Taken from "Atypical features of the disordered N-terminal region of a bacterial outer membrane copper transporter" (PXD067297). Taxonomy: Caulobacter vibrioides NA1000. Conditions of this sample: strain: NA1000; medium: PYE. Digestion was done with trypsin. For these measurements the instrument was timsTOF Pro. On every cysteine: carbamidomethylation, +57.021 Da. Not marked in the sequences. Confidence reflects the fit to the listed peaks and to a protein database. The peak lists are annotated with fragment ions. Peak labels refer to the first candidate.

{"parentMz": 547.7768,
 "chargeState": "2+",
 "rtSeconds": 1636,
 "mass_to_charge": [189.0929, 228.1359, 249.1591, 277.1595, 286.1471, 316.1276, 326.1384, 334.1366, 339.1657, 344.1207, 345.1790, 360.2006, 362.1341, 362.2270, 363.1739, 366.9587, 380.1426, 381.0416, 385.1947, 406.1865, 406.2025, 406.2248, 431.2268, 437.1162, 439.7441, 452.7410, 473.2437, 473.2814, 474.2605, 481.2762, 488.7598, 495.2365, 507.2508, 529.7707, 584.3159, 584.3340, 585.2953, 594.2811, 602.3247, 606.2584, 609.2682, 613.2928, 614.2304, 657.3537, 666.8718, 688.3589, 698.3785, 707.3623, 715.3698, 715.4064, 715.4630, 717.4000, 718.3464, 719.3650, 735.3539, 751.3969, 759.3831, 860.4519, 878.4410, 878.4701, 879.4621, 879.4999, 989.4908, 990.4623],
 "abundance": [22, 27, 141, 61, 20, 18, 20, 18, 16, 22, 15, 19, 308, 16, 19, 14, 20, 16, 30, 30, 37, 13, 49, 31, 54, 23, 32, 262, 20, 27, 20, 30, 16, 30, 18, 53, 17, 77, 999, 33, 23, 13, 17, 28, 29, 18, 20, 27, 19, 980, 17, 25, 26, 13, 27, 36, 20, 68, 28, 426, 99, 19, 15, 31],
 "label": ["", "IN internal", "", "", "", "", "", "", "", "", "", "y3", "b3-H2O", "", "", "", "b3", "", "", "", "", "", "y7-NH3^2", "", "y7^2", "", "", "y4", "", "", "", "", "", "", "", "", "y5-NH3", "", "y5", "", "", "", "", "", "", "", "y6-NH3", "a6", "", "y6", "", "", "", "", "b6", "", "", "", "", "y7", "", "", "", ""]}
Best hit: DTYLQ(+0.98)INAR (confidence 99%)
Mods: deamidation on Q5; Calculated mass: 1093.5404 Da; Precursor mass error: -1.2 ppm; Explained intensity: 69%; Backbone bonds with an ion: 5 of 8; Organism: Caulobacter vibrioides; Order not shown by the fragments: D1-T2, N7-R9